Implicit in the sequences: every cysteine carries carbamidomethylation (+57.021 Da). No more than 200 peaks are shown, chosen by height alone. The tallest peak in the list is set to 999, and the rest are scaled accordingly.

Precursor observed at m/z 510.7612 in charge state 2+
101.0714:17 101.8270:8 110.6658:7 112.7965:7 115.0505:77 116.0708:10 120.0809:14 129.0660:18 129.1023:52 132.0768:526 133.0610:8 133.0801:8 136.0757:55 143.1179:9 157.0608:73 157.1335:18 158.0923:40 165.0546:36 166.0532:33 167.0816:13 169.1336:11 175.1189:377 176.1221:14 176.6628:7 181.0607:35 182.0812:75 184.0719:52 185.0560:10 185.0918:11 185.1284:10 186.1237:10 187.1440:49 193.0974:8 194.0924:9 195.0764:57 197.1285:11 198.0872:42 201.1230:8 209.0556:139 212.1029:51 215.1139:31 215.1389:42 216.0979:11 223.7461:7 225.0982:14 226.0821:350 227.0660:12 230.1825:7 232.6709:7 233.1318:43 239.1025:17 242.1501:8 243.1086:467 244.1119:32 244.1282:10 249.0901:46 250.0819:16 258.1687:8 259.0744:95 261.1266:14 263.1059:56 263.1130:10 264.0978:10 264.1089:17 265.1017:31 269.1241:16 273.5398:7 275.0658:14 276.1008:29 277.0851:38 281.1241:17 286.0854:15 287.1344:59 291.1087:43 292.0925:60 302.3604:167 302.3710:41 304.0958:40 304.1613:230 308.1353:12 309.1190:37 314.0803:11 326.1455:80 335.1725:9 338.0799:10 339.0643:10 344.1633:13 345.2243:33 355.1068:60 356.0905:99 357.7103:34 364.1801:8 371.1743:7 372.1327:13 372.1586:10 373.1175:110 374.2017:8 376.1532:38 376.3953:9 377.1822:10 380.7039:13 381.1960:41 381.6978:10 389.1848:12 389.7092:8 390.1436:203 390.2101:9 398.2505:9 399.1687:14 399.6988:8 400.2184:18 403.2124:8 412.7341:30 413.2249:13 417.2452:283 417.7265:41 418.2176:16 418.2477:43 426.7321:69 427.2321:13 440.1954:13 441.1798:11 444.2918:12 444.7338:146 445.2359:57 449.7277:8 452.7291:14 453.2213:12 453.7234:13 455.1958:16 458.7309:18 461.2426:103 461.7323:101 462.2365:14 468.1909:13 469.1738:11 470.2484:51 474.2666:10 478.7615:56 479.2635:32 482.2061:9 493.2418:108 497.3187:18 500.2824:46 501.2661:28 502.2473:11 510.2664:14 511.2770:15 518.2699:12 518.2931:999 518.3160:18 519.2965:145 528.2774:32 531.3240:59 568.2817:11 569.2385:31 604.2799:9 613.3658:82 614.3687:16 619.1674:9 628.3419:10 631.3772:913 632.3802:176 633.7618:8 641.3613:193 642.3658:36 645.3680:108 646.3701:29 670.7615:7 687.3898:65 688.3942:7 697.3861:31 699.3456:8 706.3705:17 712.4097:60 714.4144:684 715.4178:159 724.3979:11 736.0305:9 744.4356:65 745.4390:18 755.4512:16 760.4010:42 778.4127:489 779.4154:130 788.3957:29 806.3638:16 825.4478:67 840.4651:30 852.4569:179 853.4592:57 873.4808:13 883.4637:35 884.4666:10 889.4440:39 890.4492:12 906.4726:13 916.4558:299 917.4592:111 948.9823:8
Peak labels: 518.2931 is y_4 | 631.3772 is y_5 | 714.4144 is y_6-CH4SO | 778.4127 is y_6 | 243.1086 is b_2 | 175.1189 is y_1 | 226.0821 is b_2-NH3 | 417.2452 is y_3 | 304.1613 is y_2 | 390.1436 is b_3 | 632.3802 is y_5 M+1 | 715.4178 is y_6-CH4SO M+1 | 444.7338 is y_7-H2O²⁺ | 519.2965 is y_4 M+1 | 779.4154 is y_6 M+1 | 373.1175 is b_3-NH3 | 613.3658 is y_5-H2O | 326.1455 is b_3-CH4SO | 287.1344 is y_2-NH3 | 445.2359 is y_7-H2O²⁺ M+1 | 478.7615 is p-CH4SO²⁺ | 187.1440 is int IT-CO | 500.2824 is y_4-H2O | 233.1318 is int M(+15.99)I-CO | 418.2477 is y_3 M+1 | 760.4010 is y_6-H2O | 215.1389 is int IT | 381.1960 is y_6-NH3²⁺ | 158.0923 is y_1-NH3 | 889.4440 is y_7-NH3 | 357.7103 is y_6-CH4SO²⁺ | 479.2635 is p-CH4SO²⁺ M+1 | 244.1119 is b_2 M+1 | 215.1139 is a_2 | 276.1008 is int QM(+15.99) | 501.2661 is y_4-NH3 | 400.2184 is y_3-NH3 | 101.0714 is imm Q | 614.3687 is y_5-H2O M+1 | 261.1266 is int M(+15.99)I | 176.1221 is y_1 M+1 | 225.0982 is b_2-H2O | 380.7039 is y_6-H2O²⁺ | 906.4726 is y_7 | 372.1327 is b_3-H2O | 389.1848 is int QM(+15.99)I | 890.4492 is y_7-NH3 M+1 | 197.1285 is int IT-H2O | 502.2473 is p-NH3²⁺ | 381.6978 is y_6-NH3²⁺ M+1 | 604.2799 is b_5 | 389.7092 is y_6²⁺ | 699.3456 is b_6-H2O
Possible sequences: {"NQM(+15.99)ITIER": 0.99}
PTMs: oxidation on M3 | Formula: C41H73N13O15S | Calculated mass: 1019.5070 Da | Precursor error: +0.8 ppm | Matched intensity: 57% | Cleavages seen: 7 of 7 | Neutral mass: 1019.508 Da

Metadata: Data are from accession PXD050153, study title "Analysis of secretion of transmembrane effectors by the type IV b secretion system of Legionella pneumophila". Organism of origin: Legionella pneumophila. For digestion, trypsin was used. Data were collected with HCD fragmentation on Q Exactive.